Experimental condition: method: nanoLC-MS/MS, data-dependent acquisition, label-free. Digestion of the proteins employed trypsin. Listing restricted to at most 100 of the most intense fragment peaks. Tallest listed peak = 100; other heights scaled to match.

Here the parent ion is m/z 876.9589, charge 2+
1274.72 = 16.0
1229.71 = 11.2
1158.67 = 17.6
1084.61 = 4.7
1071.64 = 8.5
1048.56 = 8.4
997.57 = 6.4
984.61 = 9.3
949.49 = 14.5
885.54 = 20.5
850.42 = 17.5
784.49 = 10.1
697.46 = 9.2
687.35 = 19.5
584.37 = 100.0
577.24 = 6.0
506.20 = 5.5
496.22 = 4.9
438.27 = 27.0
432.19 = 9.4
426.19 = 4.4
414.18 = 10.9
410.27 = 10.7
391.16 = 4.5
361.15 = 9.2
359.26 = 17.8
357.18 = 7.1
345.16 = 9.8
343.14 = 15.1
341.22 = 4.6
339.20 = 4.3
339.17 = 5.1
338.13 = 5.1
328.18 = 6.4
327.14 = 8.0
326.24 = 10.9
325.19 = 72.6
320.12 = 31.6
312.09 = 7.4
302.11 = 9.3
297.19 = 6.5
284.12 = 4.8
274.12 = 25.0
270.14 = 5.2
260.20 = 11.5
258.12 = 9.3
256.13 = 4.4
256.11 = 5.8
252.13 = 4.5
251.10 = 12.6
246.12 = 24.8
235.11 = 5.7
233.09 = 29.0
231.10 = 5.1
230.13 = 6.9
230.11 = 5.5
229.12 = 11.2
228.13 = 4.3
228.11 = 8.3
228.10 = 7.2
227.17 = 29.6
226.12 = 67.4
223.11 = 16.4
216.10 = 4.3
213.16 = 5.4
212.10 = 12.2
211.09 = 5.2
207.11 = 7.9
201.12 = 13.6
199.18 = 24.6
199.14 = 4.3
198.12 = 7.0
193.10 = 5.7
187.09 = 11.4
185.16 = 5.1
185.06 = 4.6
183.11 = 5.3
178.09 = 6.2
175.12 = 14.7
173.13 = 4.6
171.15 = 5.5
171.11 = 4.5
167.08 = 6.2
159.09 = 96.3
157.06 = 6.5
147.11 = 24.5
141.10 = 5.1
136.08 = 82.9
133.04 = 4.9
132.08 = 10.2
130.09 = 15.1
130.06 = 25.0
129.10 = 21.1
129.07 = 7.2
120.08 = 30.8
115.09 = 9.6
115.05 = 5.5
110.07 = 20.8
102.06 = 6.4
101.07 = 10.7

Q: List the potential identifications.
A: YSSWASSVTSLPQVIK (prob. 0.99)

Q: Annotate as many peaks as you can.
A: immonium Q at 101.07, y1-H2O at 129.10, y1-NH3 at 130.09, immonium Y at 136.08, y1 at 147.11, immonium W at 159.09, a2 at 223.11, b2-H2O at 233.09, b2 at 251.10, y2 at 260.20, b3-H2O at 320.12, PQV internal at 325.19, SWA-H2O internal at 327.14, b3 at 338.13, LPQ internal at 339.20, QVI internal at 341.22, SSW-H2O internal at 343.14, SWA internal at 345.16, y3 at 359.26, SSW internal at 361.15, SSWA internal at 432.19, LPQV internal at 438.27, b4-H2O at 506.20, b5-H2O at 577.24, y5 at 584.37, y6 at 697.46, y7 at 784.49, y8 at 885.54, y9 at 984.61, y10 at 1071.64, y11 at 1158.67, y12 at 1229.71

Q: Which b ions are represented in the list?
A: b2 and b3.